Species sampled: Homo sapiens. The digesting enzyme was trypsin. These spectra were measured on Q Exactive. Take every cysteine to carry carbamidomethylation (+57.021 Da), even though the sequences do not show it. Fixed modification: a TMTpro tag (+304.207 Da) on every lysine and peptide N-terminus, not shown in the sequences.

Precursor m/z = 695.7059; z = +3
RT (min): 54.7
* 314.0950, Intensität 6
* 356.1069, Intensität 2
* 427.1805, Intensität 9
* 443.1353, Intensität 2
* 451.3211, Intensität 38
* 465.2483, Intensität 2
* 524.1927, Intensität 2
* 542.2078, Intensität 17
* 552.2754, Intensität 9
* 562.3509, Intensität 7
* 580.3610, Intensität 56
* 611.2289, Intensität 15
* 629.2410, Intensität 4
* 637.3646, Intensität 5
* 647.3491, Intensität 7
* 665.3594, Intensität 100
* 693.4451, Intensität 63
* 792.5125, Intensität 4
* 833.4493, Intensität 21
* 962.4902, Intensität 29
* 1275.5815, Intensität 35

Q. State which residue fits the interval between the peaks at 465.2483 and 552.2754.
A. A gap of 87.0271 fits serine (S), residue mass 87.0320.

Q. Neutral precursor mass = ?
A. Multiplying (m/z − 1.00728) by 3 gives a neutral mass of 2084.096 Da.

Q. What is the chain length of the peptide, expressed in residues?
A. A total of 13 residues.

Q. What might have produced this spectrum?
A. CSLPAEEDSVLEK
Reliability: almost certain, 99%

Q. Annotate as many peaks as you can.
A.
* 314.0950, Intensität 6 none
* 356.1069, Intensität 2 none
* 427.1805, Intensität 9 internal PAEE
* 443.1353, Intensität 2 none
* 451.3211, Intensität 38 y1
* 465.2483, Intensität 2 b1
* 524.1927, Intensität 2 none
* 542.2078, Intensität 17 internal PAEED
* 552.2754, Intensität 9 b2
* 562.3509, Intensität 7 y2-H2O
* 580.3610, Intensität 56 y2
* 611.2289, Intensität 15 none
* 629.2410, Intensität 4 internal PAEEDS
* 637.3646, Intensität 5 a3
* 647.3491, Intensität 7 b3-H2O
* 665.3594, Intensität 100 b3
* 693.4451, Intensität 63 y3
* 792.5125, Intensität 4 y4
* 833.4493, Intensität 21 b5
* 962.4902, Intensität 29 b6
* 1275.5815, Intensität 35 b9-H2O

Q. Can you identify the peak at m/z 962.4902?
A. That peak, m/z 962.4902, is b6: the first 6 residues (CSLPAE), charge 1+.

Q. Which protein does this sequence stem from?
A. Microtubule-associated protein 4 (MAP4, P27816), residues 635 to 647.